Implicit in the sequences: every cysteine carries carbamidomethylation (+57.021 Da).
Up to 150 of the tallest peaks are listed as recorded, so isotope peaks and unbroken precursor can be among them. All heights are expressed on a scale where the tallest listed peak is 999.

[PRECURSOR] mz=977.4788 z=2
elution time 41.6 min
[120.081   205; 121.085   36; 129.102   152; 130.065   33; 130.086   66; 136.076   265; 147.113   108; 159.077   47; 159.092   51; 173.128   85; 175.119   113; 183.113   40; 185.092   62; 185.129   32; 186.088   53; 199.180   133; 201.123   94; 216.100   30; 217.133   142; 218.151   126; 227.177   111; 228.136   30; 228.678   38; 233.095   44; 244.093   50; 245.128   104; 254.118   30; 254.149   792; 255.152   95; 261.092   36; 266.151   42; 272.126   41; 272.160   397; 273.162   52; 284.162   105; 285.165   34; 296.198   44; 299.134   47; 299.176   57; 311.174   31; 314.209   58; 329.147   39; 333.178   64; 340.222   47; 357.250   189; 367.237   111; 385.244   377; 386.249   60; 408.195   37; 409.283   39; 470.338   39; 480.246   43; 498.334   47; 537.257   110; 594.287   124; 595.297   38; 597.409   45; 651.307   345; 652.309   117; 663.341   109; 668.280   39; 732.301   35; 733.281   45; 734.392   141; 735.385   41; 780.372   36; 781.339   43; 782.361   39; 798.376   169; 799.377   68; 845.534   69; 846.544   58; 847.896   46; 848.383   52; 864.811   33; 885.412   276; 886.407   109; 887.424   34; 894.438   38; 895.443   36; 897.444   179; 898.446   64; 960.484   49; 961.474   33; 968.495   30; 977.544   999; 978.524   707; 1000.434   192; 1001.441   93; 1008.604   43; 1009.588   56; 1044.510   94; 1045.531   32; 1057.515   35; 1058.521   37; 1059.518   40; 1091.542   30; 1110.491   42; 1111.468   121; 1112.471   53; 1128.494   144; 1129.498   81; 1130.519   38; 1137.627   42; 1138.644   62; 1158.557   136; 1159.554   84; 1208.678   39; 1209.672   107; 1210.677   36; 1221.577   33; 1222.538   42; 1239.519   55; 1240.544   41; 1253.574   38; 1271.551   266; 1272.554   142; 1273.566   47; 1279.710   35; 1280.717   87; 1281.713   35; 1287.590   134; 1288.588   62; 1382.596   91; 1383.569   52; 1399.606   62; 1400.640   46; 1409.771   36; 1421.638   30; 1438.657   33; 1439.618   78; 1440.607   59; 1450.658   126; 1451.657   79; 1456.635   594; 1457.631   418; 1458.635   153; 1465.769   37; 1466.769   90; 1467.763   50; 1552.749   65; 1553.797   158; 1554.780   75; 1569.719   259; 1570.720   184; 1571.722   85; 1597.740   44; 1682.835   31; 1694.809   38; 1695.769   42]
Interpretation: ASIILGQE[Methyl]QDSFGGGFDAK (prob. 0.90)
Calculated mass: 1952.9480 Da; Intensity explained: 52%; Backbone bonds with an ion: 16 of 18; Observed mass: 1952.943 Da
Matched peaks: 120.08 -> immonium F, 121.09 -> immonium F isotope, 129.10 -> y1-H2O, 130.09 -> y1-NH3, 147.11 -> y1, 159.08 -> b2, 186.09 -> internal GQ, 199.18 -> internal II-CO, 201.12 -> y2-NH3, 216.10 -> internal QD-CO, 218.15 -> y2, 227.18 -> internal II, 244.09 -> internal QD, 254.15 -> b3-H2O, 255.15 -> b3-H2O isotope, 272.13 -> internal QE[Methyl], 272.16 -> b3, 273.16 -> b3 isotope, 296.20 -> internal SII-H2O, 314.21 -> internal SII, 329.15 -> internal GQE[Methyl], 333.18 -> y3, 357.25 -> a4, 367.24 -> b4-H2O, 385.24 -> b4, 386.25 -> b4 isotope, 480.25 -> y4, 498.33 -> b5, 594.29 -> y6, 651.31 -> y7, 652.31 -> y7 isotope, 780.37 -> y8-H2O, 798.38 -> y8, 799.38 -> y8 isotope, 885.41 -> y9, 886.41 -> y9 isotope, 1000.43 -> y10, 1001.44 -> y10 isotope, 1110.49 -> y11-H2O, 1111.47 -> y11-NH3, 1112.47 -> y11-NH3 isotope, 1128.49 -> y11, 1129.50 -> y11 isotope, 1271.55 -> y12, 1272.55 -> y12 isotope, 1273.57 -> y12 2nd isotope, 1382.60 -> y13-NH3, 1399.61 -> y13, 1439.62 -> y14-NH3, 1456.64 -> y14, 1457.63 -> y14 isotope, 1458.64 -> y14 2nd isotope, 1569.72 -> y15, 1570.72 -> y15 isotope, 1571.72 -> y15 2nd isotope

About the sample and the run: For digestion, trypsin was used. The instrument was Q Exactive HF, and the fragmentation method was HCD.